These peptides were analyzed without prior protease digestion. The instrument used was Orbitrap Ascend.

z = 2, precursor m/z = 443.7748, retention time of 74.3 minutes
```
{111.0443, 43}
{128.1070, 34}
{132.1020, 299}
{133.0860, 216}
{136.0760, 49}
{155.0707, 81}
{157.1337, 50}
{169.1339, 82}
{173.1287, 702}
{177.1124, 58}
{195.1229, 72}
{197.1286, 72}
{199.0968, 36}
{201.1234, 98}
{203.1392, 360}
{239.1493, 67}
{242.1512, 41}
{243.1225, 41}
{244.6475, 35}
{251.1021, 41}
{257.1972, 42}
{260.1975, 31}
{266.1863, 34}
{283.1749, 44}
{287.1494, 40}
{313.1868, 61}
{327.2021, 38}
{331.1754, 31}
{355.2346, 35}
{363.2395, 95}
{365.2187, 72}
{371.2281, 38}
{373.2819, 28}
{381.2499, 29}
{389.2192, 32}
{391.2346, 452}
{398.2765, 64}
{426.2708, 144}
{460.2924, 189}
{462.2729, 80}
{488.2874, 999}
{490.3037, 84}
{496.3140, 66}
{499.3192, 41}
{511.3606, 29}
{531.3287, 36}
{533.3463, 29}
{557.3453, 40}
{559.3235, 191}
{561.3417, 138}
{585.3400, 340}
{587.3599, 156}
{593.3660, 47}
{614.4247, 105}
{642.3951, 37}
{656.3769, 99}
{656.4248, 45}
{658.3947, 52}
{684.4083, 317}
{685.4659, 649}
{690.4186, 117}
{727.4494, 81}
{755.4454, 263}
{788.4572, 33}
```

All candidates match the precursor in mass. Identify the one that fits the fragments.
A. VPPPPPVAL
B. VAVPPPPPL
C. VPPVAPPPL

A
Matched ions (b and y): 11 for A, 4 for B and 7 for C.

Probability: 98%
Peak identities: b(5)+ (488.2874) | b(4)+ (391.2346) | y(2)+ (203.1392) | b(6)+ (585.3400) | b(7)+ (684.4083) | y(1)+ (132.1020) | b(8)+ (755.4454) | int PPPPVA (559.3235) | a(5)+ (460.2924) | y(7)+ (690.4186) | a(4)+ (363.2395) | a(2)+ (169.1339) | a(8)+ (727.4494) | int PPPVA (462.2729) | b(2)+ (197.1286) | int PPVA (365.2187) | y(5)+ (496.3140) | y(6)+ (593.3660) | a(6)+ (557.3453) | a(3)+ (266.1863) | int PPPP (389.2192) | y(4)-H2O+ (381.2499)